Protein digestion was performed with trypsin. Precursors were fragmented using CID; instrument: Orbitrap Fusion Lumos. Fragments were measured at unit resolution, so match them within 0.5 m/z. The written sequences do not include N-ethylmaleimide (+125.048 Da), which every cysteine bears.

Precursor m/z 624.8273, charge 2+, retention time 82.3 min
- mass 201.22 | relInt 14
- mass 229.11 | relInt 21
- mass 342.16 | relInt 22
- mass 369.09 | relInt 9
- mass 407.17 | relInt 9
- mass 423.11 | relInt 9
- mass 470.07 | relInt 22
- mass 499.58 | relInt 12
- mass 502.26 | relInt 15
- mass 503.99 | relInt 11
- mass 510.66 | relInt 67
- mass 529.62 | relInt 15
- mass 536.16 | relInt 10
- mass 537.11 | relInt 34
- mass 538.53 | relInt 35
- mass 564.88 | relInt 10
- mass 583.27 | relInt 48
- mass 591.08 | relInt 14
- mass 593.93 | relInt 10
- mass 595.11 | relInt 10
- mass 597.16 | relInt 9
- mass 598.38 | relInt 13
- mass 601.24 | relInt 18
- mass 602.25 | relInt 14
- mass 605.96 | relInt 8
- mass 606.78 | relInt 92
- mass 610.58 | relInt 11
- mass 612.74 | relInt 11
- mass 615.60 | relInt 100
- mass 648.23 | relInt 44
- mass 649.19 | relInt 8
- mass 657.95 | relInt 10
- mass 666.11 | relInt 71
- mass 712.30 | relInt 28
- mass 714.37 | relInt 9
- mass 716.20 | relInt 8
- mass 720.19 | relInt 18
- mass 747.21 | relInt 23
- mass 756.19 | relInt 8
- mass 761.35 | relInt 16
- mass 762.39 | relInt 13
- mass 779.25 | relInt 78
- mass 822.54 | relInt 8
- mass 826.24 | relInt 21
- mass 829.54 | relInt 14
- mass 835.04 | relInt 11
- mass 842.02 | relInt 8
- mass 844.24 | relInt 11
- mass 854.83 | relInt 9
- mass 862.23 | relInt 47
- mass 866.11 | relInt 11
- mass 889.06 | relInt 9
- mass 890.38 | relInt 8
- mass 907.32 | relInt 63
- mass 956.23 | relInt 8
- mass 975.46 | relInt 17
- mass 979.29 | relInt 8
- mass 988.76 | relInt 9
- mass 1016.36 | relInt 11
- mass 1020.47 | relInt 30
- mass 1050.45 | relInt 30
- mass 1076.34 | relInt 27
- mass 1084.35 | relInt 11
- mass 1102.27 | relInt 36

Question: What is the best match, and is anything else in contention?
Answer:
1) DLLQLENFEK (99%)

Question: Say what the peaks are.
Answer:
229.11: b2
342.16: b3
423.11: y3
470.07: b4
510.66: y8^2
537.11: y4
583.27: b5
615.60: precursor-H2O^2
666.11: y5
712.30: b6
761.35: y6-H2O
779.25: y6
826.24: b7
890.38: y7-NH3
907.32: y7
1020.47: y8
1084.35: b9-H2O
1102.27: b9

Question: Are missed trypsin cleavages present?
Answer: There are none.

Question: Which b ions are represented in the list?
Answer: b2, b3, b4, b5, b6, b7 and b9.